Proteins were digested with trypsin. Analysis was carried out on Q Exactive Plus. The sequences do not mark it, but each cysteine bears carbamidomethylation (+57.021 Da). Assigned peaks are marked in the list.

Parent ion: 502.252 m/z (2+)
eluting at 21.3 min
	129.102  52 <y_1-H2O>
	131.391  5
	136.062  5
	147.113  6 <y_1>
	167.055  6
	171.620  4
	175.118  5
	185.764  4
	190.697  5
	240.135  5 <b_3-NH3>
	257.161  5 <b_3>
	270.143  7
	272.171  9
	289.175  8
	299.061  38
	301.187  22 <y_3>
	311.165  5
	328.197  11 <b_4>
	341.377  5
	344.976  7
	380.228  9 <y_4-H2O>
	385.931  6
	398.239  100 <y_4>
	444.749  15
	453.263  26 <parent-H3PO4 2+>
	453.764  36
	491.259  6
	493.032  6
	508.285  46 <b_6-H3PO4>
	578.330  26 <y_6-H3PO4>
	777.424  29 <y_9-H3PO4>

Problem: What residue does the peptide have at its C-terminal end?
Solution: Lysine, i.e. K.

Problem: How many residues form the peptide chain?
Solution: 10 residues.

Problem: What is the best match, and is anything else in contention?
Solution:
- KGAAPT(+79.97)PPGK (0.99)

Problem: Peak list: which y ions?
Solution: y1, y3 and y4.

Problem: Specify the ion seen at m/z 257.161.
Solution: The peak at m/z 257.161 belongs to b_3, i.e. the first 3 residues (KGA), charge 1+.

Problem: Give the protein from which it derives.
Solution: Treacle protein (TCOF1, Q13428), residues 909 to 918.